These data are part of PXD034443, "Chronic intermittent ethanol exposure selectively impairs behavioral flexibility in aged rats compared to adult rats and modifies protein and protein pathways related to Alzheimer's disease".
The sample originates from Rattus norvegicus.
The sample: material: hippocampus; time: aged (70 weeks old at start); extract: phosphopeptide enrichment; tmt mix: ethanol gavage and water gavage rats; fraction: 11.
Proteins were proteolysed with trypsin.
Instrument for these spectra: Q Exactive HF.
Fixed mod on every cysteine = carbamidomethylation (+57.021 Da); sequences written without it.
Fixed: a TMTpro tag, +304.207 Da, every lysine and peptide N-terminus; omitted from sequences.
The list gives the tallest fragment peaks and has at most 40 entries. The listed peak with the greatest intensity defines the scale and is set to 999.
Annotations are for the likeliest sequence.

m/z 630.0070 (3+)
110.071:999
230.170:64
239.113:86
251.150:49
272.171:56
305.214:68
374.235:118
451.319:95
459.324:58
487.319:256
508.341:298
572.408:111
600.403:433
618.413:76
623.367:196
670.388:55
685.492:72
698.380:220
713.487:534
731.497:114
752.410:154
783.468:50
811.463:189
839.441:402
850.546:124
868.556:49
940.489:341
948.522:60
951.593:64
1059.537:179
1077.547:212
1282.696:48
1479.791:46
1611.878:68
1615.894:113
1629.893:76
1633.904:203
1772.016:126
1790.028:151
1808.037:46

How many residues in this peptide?
The peptide has 11 residues.

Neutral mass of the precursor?
The calculation (m/z − 1.00728) × 3 returns 1886.999 Da.

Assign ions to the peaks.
{"y1": 451.32, "y2": 508.34, "y3": 623.37, "y4": 752.41, "y5": 839.44, "y6": 940.49, "y7": 1077.55, "b3": 698.38, "b4": 811.46, "b5": 948.52, "y7-H2O": 1059.54, "b2-H3PO4": 487.32, "b3-H3PO4": 600.40, "b4-H3PO4": 713.49, "b5-H3PO4": 850.55, "b6-H3PO4": 951.59, "b9-H3PO4": 1282.70, "a3": 670.39, "a4": 783.47, "int HT": 239.11, "int IH": 251.15, "H immonium": 110.07, "intact tag": 305.21}

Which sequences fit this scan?
S(ph)IIIHTSEDGK
Confidence in the match: 99%

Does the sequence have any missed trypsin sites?
There are none.